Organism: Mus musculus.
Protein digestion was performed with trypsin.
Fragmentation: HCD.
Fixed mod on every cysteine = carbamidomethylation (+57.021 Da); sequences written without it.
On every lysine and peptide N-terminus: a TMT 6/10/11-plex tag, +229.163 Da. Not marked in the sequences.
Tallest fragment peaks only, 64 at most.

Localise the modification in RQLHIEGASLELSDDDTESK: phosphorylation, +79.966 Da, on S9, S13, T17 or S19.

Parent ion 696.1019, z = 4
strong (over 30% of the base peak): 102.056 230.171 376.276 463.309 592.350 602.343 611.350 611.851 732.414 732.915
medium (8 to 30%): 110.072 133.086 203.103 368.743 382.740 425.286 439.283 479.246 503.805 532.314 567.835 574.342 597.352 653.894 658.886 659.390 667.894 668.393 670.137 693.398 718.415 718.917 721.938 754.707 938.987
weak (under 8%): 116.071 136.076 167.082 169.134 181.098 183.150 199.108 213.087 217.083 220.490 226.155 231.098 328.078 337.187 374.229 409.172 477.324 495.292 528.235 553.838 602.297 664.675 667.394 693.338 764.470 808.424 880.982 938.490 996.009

S13, not S9, is consistent with b9^2 at 611.350, b10^2 at 667.894 and b11^2 at 732.414. S13 accounts for y4 at 693.398 and y5 at 808.424, which T17 cannot do. What is seen for y2 at 463.309, y3 at 592.350 and y4 at 693.398 fits S13 and does not fit S19. The modification is located at S13, i.e. RQLHIEGASLELS[Phospho]DDDTESK.

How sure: 0.98
Ions assigned: Imm-E at 102.06 | Imm-H at 110.07 | int TE-CO at 203.10 | int TE-H2O at 213.09 | int DT at 217.08 | tag ion at 230.17 | int TE at 231.10 | b4-NH3^2 at 374.23 | y1 at 376.28 | b4^2 at 382.74 | b5^2 at 439.28 | y2 at 463.31 | b6-NH3^2 at 495.29 | b6^2 at 503.81 | b7^2 at 532.31 | b8^2 at 567.84 | y3-H2O at 574.34 | y3 at 592.35 | b9-H2O^2 at 602.34 | b9^2 at 611.35 | b9^2 isotope at 611.85 | b10-H2O^2 at 658.89 | b10-H2O^2 isotope at 659.39 | b10^2 at 667.89 | b10^2 isotope at 668.39 | y4 at 693.40 | b11^2 at 732.41 | b11^2 isotope at 732.92 | b4 at 764.47 | y5 at 808.42 | b14-H3PO4^2 at 880.98 | b15-H3PO4^2 at 938.49 | b16-H3PO4^2 at 996.01